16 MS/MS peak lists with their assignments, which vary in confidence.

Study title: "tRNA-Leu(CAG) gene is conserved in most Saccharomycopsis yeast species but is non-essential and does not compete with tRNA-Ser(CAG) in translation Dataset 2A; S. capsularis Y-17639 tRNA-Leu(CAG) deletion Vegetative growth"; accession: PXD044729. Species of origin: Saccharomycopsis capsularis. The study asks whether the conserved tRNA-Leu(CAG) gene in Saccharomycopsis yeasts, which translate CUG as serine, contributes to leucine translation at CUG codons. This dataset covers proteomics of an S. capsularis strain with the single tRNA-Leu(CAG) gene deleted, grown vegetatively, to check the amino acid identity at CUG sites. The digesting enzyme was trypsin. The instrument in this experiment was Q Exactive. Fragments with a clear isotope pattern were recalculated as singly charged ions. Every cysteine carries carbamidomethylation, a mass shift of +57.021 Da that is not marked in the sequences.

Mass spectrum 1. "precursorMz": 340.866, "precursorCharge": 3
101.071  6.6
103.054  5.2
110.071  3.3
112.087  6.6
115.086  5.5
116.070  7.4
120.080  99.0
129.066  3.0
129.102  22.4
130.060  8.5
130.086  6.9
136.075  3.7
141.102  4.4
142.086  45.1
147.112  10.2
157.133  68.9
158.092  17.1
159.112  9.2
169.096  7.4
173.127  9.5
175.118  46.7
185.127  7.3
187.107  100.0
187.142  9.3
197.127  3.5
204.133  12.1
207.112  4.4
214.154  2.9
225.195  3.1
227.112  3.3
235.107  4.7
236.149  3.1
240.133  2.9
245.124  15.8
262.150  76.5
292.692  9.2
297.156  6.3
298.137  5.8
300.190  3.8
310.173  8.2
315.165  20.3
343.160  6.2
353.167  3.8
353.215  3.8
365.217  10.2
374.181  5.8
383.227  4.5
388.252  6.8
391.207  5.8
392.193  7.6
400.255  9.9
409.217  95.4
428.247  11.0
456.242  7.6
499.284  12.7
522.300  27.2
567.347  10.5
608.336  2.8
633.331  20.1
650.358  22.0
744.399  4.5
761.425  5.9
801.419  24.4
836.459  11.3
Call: LGQLSIFSR
P(correct): 98%
Share of listed intensity explained: 41% | Precursor neutral mass: 1019.576 Da
Peak assignments: 101.07 is Imm-Q | 112.09 is Imm-R-17 | 120.08 is Imm-F | 158.09 is y1-17 | 175.12 is y1 | 245.12 is y2-17 | 262.15 is y2 | 391.21 is y3-18 | 392.19 is y3-17 | 409.22 is y3 | 499.28 is b5 | 522.30 is y4

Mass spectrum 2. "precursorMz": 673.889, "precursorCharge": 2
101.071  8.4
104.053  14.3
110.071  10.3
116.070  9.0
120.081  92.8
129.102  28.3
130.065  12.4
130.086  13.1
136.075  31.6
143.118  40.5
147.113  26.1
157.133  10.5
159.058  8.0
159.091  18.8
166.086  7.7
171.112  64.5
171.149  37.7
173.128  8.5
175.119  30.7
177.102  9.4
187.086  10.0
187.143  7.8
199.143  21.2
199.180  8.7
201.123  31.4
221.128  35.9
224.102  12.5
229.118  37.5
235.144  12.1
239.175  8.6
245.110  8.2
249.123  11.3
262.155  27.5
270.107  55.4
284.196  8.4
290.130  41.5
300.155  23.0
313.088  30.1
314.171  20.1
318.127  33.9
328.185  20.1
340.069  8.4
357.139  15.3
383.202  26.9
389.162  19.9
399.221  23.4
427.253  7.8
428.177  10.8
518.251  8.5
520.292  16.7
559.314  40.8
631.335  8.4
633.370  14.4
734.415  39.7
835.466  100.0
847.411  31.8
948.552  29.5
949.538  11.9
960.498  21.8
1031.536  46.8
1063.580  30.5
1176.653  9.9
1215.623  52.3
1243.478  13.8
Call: VALDITTLTIMR
P(correct): 99%
Share of listed intensity explained: 29% | Precursor neutral mass: 1345.763 Da
Peak assignments: 104.05 is Imm-M | 143.12 is a2 | 171.11 is b2 | 175.12 is y1 | 284.20 is b3 | 300.16 is int. ALD | 399.22 is b4 | 520.29 is y4 | 633.37 is y5 | 734.42 is y6 | 835.47 is y7 | 948.55 is y8 | 1063.58 is y9 | 1176.65 is y10

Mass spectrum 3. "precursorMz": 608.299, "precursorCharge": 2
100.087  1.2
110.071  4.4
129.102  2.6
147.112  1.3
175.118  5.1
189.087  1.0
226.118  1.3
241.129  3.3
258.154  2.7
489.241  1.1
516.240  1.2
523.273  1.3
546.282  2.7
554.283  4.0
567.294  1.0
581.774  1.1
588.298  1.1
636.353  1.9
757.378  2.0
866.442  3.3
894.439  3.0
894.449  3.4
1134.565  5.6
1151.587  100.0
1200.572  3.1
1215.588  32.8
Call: TREEIQHM(+15.99)R
P(correct): 90%
Share of listed intensity explained: 32% | Precursor neutral mass: 1214.583 Da
Peak assignments: 110.07 is Imm-H | 175.12 is y1 | 241.13 is b2-17 | 258.15 is b2 | 516.24 is b4 | 523.27 is y4-64 | 636.35 is y5-64 | 757.38 is b6 | 866.44 is a7 | 894.44 is b7 | 1215.59 is precursor

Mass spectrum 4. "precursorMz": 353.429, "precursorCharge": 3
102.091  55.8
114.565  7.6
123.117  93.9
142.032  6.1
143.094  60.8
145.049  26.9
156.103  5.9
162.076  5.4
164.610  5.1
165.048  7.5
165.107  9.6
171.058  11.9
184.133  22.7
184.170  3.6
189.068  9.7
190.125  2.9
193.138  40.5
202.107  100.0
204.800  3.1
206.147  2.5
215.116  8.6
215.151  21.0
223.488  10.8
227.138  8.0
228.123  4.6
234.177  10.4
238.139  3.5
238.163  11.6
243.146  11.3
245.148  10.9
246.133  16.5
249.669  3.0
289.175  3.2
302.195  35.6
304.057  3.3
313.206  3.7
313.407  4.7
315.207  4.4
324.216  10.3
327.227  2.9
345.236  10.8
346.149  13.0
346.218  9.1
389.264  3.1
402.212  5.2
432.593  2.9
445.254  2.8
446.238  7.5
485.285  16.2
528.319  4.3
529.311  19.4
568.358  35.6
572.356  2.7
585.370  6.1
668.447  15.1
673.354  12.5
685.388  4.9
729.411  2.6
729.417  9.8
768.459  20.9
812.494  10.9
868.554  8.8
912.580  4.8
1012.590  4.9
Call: not identified
Precursor neutral mass: 1057.265 Da

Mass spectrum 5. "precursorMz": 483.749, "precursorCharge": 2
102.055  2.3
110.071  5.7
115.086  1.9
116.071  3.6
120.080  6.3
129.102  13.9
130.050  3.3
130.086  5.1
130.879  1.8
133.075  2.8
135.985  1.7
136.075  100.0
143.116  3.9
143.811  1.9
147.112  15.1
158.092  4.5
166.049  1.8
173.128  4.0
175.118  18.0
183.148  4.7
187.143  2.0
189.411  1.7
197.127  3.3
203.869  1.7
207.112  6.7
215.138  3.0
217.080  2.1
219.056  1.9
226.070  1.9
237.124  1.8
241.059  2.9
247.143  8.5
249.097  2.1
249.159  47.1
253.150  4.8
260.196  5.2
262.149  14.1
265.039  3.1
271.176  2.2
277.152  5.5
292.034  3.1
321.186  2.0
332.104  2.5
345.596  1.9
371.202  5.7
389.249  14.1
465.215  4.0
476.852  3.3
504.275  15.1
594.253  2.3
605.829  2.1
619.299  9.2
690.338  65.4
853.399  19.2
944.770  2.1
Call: LYADDTLR
P(correct): 95%
Share of listed intensity explained: 65% | Precursor neutral mass: 965.483 Da
Peak assignments: 136.08 is Imm-Y | 158.09 is y1-17 | 175.12 is y1 | 187.14 is int. TL-28 | 197.13 is int. TL-18 | 215.14 is int. TL | 217.08 is int. DT | 249.16 is a2 | 271.18 is y2-17 | 277.15 is b2 | 389.25 is y3 | 504.28 is y4 | 619.30 is y5 | 690.34 is y6 | 853.40 is y7

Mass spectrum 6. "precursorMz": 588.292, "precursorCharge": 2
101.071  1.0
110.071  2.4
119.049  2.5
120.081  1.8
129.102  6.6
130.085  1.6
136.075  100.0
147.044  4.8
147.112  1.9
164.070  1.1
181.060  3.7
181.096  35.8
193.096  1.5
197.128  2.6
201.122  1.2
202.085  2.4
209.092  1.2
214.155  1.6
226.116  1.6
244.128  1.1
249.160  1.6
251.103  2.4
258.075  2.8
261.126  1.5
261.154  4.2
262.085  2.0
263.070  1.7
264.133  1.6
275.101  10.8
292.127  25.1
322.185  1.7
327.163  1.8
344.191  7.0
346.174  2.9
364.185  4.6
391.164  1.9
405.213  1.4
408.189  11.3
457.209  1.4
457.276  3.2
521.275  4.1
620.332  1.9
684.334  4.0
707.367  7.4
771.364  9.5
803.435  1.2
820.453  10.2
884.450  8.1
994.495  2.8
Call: none found
Precursor neutral mass: 1174.569 Da

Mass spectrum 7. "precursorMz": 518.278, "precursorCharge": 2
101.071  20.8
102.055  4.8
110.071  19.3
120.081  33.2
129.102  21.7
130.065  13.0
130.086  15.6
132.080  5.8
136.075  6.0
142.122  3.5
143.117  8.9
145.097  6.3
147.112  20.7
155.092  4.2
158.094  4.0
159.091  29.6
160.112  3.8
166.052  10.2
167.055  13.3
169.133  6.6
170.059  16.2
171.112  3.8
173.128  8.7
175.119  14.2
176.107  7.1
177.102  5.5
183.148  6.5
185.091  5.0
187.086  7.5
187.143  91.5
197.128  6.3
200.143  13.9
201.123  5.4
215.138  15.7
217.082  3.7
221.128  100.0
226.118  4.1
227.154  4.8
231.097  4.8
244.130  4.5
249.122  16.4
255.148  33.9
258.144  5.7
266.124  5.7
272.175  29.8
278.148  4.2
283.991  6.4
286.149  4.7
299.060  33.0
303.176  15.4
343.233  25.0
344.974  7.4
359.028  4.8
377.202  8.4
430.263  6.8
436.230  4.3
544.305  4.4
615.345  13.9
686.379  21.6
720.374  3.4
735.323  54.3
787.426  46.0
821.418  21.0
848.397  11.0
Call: no confident match
Precursor neutral mass: 1034.541 Da

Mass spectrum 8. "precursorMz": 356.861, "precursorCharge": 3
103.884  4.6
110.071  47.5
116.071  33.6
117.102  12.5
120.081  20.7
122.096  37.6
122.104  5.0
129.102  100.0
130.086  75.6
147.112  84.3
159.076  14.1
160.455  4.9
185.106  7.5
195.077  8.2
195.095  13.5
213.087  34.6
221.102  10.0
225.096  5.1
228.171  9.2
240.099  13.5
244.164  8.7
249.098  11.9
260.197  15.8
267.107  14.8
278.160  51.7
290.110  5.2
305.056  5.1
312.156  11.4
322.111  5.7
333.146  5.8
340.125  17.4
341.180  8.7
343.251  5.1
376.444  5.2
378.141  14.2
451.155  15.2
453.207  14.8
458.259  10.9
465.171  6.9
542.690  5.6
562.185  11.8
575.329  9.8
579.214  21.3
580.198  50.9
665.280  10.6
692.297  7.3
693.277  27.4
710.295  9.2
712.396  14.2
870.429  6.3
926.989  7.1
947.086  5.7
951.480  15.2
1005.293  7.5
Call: no peptide assigned
Precursor neutral mass: 1067.561 Da

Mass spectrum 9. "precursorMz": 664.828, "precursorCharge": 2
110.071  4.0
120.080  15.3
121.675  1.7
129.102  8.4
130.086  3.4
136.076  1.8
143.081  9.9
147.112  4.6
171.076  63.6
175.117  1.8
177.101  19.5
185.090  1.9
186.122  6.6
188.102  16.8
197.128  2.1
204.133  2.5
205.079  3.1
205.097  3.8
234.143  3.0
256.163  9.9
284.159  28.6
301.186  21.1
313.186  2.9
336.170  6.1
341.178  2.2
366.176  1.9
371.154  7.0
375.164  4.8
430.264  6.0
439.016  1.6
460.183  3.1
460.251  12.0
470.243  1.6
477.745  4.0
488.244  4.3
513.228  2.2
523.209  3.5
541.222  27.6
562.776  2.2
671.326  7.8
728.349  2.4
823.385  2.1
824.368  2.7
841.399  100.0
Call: unidentified
Precursor neutral mass: 1327.641 Da

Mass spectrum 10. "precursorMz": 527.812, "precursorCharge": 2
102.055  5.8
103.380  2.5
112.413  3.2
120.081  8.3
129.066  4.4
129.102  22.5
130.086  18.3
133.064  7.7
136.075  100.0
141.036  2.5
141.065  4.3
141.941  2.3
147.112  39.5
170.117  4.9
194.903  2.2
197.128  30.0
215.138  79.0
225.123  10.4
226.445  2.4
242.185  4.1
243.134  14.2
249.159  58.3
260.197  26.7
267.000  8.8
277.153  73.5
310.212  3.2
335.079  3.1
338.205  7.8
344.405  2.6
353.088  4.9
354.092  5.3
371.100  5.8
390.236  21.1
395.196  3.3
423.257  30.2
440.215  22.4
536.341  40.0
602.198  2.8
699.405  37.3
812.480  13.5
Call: ELLYLYLK
P(correct): 98%
Share of listed intensity explained: 85% | Precursor neutral mass: 1053.609 Da
Peak assignments: 102.06 is a1 | 129.10 is y1-18 | 130.09 is y1-17 | 136.08 is Imm-Y | 147.11 is y1 | 215.14 is a2 | 225.12 is b2-18 | 242.19 is y2-18 | 243.13 is b2 | 249.16 is int. LY-28 | 260.20 is y2 | 277.15 is int. LY | 338.21 is b3-18 | 390.24 is int. LLY | 423.26 is y3 | 440.22 is int. YLY | 536.34 is y4 | 699.41 is y5 | 812.48 is y6

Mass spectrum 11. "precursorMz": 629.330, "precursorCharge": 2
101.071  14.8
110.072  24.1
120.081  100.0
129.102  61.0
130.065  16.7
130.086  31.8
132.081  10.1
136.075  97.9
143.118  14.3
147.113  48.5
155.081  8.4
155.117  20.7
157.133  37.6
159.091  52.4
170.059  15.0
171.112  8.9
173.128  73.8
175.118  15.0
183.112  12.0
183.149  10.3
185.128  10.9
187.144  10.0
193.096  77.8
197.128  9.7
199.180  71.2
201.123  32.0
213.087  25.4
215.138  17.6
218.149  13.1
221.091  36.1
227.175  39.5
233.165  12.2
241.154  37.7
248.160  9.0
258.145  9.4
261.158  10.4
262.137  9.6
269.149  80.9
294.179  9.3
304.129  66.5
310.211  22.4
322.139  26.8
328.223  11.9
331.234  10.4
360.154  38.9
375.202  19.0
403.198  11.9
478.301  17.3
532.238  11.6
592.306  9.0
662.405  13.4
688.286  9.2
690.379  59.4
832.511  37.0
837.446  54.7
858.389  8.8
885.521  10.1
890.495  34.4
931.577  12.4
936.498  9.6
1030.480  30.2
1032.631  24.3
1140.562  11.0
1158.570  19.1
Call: unknown
Precursor neutral mass: 1256.645 Da

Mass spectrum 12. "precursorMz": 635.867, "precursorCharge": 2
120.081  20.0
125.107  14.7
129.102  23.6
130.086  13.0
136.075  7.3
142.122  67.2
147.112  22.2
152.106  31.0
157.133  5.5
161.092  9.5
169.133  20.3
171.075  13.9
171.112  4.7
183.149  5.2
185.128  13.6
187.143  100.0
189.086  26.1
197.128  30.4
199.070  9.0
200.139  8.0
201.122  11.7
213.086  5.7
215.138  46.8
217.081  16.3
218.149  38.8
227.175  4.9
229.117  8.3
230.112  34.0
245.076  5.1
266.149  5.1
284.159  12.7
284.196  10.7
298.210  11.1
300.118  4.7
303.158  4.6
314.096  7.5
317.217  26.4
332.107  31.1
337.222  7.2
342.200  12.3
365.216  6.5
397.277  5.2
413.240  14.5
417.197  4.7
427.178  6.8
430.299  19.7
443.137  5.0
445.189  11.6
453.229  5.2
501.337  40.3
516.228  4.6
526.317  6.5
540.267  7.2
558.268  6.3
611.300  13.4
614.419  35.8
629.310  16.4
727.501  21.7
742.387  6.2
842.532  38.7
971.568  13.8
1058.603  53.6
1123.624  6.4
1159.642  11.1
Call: not identified
Precursor neutral mass: 1269.719 Da

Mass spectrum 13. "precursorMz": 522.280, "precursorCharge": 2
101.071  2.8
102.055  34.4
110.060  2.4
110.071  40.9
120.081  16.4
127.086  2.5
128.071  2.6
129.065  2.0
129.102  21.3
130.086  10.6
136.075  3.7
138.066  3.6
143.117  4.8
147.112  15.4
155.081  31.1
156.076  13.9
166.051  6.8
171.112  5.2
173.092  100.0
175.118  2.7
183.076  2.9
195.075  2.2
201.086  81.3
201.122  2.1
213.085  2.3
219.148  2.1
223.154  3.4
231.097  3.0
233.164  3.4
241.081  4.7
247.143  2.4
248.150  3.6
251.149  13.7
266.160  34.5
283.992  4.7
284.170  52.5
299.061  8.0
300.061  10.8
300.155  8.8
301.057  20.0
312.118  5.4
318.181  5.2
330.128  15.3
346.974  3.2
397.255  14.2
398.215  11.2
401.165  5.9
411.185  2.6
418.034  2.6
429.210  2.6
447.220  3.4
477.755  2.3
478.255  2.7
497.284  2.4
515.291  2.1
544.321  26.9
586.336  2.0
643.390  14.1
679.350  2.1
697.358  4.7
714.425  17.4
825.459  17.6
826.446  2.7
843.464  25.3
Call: not identified
Precursor neutral mass: 1042.545 Da

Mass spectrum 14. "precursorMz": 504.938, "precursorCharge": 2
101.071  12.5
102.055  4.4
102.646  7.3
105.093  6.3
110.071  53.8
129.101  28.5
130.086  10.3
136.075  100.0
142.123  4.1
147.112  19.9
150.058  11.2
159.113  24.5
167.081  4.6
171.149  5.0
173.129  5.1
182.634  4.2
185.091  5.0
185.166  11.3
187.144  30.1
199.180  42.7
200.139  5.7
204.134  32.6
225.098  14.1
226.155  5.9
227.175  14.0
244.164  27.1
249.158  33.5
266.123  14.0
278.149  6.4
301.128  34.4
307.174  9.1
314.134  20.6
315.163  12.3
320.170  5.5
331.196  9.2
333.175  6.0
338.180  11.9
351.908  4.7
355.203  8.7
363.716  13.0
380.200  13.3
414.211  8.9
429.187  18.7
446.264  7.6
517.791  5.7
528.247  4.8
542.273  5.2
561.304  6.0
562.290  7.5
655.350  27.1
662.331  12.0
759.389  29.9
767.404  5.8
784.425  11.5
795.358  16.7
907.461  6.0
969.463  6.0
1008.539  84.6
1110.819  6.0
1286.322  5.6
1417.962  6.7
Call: no reliable match
Precursor neutral mass: 1007.861 Da

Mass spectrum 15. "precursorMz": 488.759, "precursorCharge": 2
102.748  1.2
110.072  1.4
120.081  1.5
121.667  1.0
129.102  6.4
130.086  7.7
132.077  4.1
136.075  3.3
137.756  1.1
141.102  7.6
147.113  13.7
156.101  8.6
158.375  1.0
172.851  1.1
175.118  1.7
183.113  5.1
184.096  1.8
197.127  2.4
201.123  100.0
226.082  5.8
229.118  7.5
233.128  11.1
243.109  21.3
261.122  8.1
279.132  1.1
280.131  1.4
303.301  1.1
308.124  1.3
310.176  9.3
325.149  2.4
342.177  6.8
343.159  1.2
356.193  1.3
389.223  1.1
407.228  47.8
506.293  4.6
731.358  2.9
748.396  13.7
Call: DINQVPYK
P(correct): 90%
Share of listed intensity explained: 84% | Precursor neutral mass: 975.503 Da
Peak assignments: 129.10 is y1-18 | 130.09 is y1-17 | 136.08 is Imm-Y | 147.11 is y1 | 197.13 is int. VP | 201.12 is a2 | 229.12 is b2 | 233.13 is int. PY-28 | 243.11 is int. NQ | 261.12 is int. PY | 310.18 is y2 | 325.15 is b3-18 | 342.18 is int. NQV | 343.16 is b3 | 356.19 is int. INQ | 407.23 is y3 | 506.29 is y4 | 748.40 is y6

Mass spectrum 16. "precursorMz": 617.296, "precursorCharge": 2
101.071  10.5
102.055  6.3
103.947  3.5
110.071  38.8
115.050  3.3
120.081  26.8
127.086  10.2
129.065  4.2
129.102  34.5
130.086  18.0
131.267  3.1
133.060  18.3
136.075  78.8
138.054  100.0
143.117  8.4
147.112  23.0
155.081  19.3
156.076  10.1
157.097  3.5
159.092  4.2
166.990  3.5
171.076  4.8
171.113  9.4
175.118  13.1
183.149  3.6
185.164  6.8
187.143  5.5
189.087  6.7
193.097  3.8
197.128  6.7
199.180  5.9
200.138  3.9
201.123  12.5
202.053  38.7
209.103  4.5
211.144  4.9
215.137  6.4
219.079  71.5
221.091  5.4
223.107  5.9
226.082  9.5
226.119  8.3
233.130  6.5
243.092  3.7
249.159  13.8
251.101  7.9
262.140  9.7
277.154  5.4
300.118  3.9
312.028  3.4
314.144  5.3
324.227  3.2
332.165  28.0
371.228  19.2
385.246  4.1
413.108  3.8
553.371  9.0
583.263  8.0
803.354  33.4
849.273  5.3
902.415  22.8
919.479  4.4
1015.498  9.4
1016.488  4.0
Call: not identified
Precursor neutral mass: 1232.577 Da